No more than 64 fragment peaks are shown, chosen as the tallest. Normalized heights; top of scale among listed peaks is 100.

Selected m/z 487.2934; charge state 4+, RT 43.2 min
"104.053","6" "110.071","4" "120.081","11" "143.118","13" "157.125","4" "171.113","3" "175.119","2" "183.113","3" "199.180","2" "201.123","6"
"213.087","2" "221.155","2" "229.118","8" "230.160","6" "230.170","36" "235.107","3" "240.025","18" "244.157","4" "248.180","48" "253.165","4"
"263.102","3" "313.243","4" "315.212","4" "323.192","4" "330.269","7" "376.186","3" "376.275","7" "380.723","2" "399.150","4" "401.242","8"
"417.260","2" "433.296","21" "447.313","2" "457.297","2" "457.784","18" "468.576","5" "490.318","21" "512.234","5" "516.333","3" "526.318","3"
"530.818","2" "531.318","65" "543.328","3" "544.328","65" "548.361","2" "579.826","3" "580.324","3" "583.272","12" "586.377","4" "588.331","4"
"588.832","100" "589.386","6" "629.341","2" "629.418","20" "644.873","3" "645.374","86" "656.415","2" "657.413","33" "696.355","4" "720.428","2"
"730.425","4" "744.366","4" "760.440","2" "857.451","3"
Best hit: K(+229.16)EGILDFLRPDGK(+229.16) (98%)
Modifications: a TMT 6/10/11-plex tag on K1 and a TMT 6/10/11-plex tag on K13
Molecular formula: C83[13C]8H150N20[15N]2O24
Precursor mass error: +2.2 ppm
Share of listed intensity explained: 73%
Bonds covered: 10 of 12
From protein: S-adenosylmethionine synthase (metK, A0A6P1ZJX8)
Protein's organism: Oceanidesulfovibrio marinus
Measured neutral mass: 1945.144 Da
Assignments: 588.832 y8++, 645.374 y4, 544.328 b3, 531.318 y7++, 230.170 tag ion, 657.413 b4, 433.296 y2, 629.418 a4, 457.784 y6++, 143.118 internal-GI-CO, 120.081 imm. F, 229.118 internal-LD, 401.242 y5++, 376.275 y1, 330.269 a1, 201.123 internal-LD-CO, 244.157 b2++, 730.425 y11++, 323.192 y4++, 171.113 internal-GI, 526.318 b3-H2O, 235.107 internal-DF-CO, 580.324 y8-NH3++, 263.102 internal-DF, 376.186 internal-LDF, 516.333 a3, 579.826 y8-H2O++, 213.087 internal-PD, 417.260 internal-FLR

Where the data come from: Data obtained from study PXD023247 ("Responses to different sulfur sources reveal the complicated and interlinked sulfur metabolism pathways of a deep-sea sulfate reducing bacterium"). The origin of the sample is Oceanidesulfovibrio marinus. Sample details: run type: fraction series; strain: CS1; material: cells. The digesting enzyme was trypsin. Mass spectrometer Q Exactive Plus, fragmentation HCD.